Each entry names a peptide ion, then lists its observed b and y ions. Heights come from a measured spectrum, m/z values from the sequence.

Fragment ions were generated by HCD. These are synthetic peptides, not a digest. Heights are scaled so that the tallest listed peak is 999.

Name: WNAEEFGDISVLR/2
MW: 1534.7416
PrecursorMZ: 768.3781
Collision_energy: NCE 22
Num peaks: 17
175.119 263 y1
288.203 169 y2
301.130 612 b2
372.167 337 b3
474.303 403 y4
501.209 261 b4
587.388 207 y5
618.317 148 y11(2+)
630.252 254 b5
759.436 815 y7
777.320 146 b6
906.504 991 y8
1035.547 599 y9
1149.485 146 b10
1164.589 559 y10
1235.627 999 y11
1349.670 147 y12

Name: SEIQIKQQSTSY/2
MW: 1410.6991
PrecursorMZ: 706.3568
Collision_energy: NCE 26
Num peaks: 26
182.081 325 y1
217.082 913 b2
269.113 999 y2
330.166 443 b3
370.161 159 y3
414.235 16 b7(2+)
457.193 117 y4
458.225 643 b4
478.264 88 b8(2+)
521.780 88 b9(2+)
541.777 85 y9(2+)
571.309 448 b5
572.304 105 b10(2+)
585.251 66 y5
598.320 297 y10(2+)
615.820 41 b11(2+)
699.404 34 b6
827.462 149 b7
841.405 804 y7
954.489 496 y8
955.521 378 b8
1042.553 161 b9
1082.548 339 y9
1143.600 151 b10
1195.632 122 y10
1230.632 39 b11

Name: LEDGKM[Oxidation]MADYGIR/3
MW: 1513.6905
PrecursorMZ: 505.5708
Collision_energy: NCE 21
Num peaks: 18
175.119 28 y1
243.134 270 b2
254.648 21 y4(2+)
345.224 53 y3
358.161 25 b3
411.180 21 b7(2+)
446.699 77 b8(2+)
504.212 69 b9(2+)
508.288 107 y4
543.277 13 b5
579.276 111 y10(2+)
623.315 200 y5
636.789 999 y11(2+)
690.313 17 b6
694.352 52 y6
701.310 320 y12(2+)
825.392 31 y7
1007.417 22 b9

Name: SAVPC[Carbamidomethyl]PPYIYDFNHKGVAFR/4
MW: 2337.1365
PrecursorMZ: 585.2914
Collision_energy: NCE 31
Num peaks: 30
159.076 466 b2
175.119 151 y1
258.145 230 b3
322.187 28 y2
339.208 30 y6(2+)
393.224 67 y3
407.738 90 y7(2+)
451.895 102 y11(3+)
464.759 24 y8(2+)
489.589 19 y12(3+)
515.228 53 b5
538.293 253 y9(2+)
549.314 279 y5
576.295 207 y14(3+)
595.807 345 y10(2+)
608.646 986 y15(3+)
661.989 81 y16(3+)
677.339 760 y11(2+)
694.340 213 y17(3+)
727.363 53 y18(3+)
733.881 254 y12(2+)
814.468 64 y7
815.412 117 y13(2+)
863.939 263 y14(2+)
872.397 31 b8
912.465 999 y15(2+)
992.480 35 y16(2+)
1075.580 40 y9
1190.607 25 y10
1353.670 25 y11

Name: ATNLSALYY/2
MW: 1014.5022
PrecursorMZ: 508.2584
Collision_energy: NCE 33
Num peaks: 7
173.092 60 b2
182.081 999 y1
287.135 103 b3
345.145 345 y2
400.219 89 b4
558.288 137 b6
671.372 91 b7

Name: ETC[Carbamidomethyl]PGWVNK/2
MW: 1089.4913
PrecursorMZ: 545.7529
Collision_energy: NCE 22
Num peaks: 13
147.113 64 y1
231.098 55 b2
261.156 116 y2
350.692 140 y6(2+)
360.224 160 y3
391.128 70 b3
430.708 335 y7(2+)
481.232 25 y8(2+)
603.325 78 y5
700.378 999 y6
731.282 17 b6
830.350 21 b7
860.408 167 y7

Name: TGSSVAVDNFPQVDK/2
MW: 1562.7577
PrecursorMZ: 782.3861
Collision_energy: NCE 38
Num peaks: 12
147.113 279 y1
159.076 398 b2
246.108 128 b3
262.140 132 y2
361.208 224 y3
432.209 66 b5
586.320 999 y5
733.388 192 y6
847.431 106 y7
962.458 133 y8
1061.526 122 y9
1132.563 125 y10

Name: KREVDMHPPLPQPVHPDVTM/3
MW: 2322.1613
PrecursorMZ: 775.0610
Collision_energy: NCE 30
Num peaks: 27
150.058 43 y1
251.106 75 y2
350.174 25 y3
448.724 425 b7(2+)
497.250 255 b8(2+)
545.777 91 b9(2+)
560.776 36 y10(2+)
562.254 354 y5
602.319 394 b10(2+)
628.341 424 b5
665.845 35 y12(2+)
699.313 92 y6
714.371 629 y13(2+)
714.874 641 b12(2+)
759.382 106 b6
763.401 54 b13(2+)
812.935 333 b14(2+)
848.421 30 y15(2+)
881.464 464 b15(2+)
895.434 102 y8
896.441 999 b7
1120.546 202 y10
1203.630 43 b10
1233.630 30 y11
1330.682 78 y12
1427.735 52 y13
1428.742 42 b12

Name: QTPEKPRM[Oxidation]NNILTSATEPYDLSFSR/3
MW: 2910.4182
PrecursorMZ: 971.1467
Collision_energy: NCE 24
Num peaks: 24
230.114 243 b2
492.743 189 y8(2+)
492.750 189 b8(2+)
496.251 124 y4
609.336 274 y5
663.335 157 b11(2+)
719.877 236 b12(2+)
724.362 94 y6
849.436 218 b15(2+)
850.430 315 y15(2+)
899.959 103 b16(2+)
964.473 486 y17(2+)
964.481 486 b17(2+)
984.479 999 y8
984.493 999 b8
1113.521 305 y9
1152.052 94 b20(2+)
1164.568 177 y20(2+)
1214.569 471 y10
1285.606 185 y11
1341.663 614 y23(2+)
1372.638 375 y12
1473.686 320 y13
1586.770 134 y14

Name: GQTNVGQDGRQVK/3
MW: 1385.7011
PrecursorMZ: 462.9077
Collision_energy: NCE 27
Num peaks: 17
147.113 61 y1
186.087 280 b2
246.181 6 y2
287.135 30 b3
294.185 109 y5(2+)
351.698 41 y6(2+)
415.728 39 y7(2+)
444.238 542 y8(2+)
493.773 235 y9(2+)
500.246 24 b5
550.794 261 y10(2+)
587.362 81 y5
601.318 999 y11(2+)
702.389 100 y6
830.448 12 y7
887.469 122 y8
986.538 21 y9

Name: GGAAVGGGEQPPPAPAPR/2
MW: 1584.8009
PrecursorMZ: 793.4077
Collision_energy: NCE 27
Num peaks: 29
175.119 12 y1
186.087 55 b3
257.124 295 b4
272.172 69 y2
343.209 8 y3
356.193 183 b5
413.214 47 b6
440.262 182 y4
470.236 30 b7
511.299 9 y5
527.257 22 b8
608.352 51 y6
615.815 31 y13(2+)
656.300 76 b9
665.349 75 y14(2+)
700.868 12 y15(2+)
705.404 138 y7
784.358 282 b10
802.457 999 y8
881.411 41 b11
930.516 121 y9
978.464 17 b12
1059.558 44 y10
1116.580 70 y11
1146.554 45 b14
1173.601 120 y12
1230.623 469 y13
1314.644 21 b16
1329.691 65 y14

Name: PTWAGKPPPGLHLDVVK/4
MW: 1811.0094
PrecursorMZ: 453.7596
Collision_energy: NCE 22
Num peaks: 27
147.113 121 y1
199.108 150 b2
246.181 24 y2
321.174 153 b6(2+)
345.250 40 y3
355.713 78 y6(2+)
369.700 104 b7(2+)
385.187 62 b3
391.233 951 y11(3+)
413.893 110 b12(3+)
418.227 55 b8(2+)
456.224 88 b4
460.277 45 y4
476.617 62 y14(3+)
489.293 85 y9(2+)
489.930 82 b14(3+)
513.246 87 b5
522.952 185 b15(3+)
537.819 386 y10(2+)
538.644 399 y15(3+)
551.806 80 b11(2+)
555.975 28 b16(3+)
572.326 327 y16(3+)
586.345 999 y11(2+)
714.422 59 y14(2+)
783.925 63 b15(2+)
977.578 26 y9